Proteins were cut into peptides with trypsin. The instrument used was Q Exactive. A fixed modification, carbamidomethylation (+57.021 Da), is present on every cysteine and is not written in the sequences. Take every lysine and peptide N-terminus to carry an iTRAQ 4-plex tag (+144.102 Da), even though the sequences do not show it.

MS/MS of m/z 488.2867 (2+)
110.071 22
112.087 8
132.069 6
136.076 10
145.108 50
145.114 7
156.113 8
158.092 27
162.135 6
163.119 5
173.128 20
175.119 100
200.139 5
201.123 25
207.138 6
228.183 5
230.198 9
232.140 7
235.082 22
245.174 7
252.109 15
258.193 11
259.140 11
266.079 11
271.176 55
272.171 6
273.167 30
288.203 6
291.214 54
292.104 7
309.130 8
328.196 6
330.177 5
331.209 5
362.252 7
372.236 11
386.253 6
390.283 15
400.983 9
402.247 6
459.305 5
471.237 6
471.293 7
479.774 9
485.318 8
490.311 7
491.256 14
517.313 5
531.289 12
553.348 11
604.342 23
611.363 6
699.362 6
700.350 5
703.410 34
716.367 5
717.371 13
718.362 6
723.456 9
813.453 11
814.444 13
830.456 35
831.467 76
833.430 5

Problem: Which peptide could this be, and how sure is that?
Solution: QVLGSATR (probable, 95%)

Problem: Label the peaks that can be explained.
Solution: 175.119 [y1+], 145.108 [cleaved tag], 703.410 [y7+], 273.167 [b1+], 158.092 [y1-NH3+], 604.342 [y6+], 491.256 [y5+], 259.140 [y2-NH3+], 372.236 [b2+], 479.774 [precursor-NH3++], 112.087 [immonium R-NH3], 485.318 [b3+], 245.174 [a1+], 611.363 [b5-H2O+], 330.177 [y3-NH3+]

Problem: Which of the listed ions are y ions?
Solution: y1, y5, y6 and y7.

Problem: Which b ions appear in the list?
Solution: b1, b2 and b3.

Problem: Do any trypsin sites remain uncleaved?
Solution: Count: 0.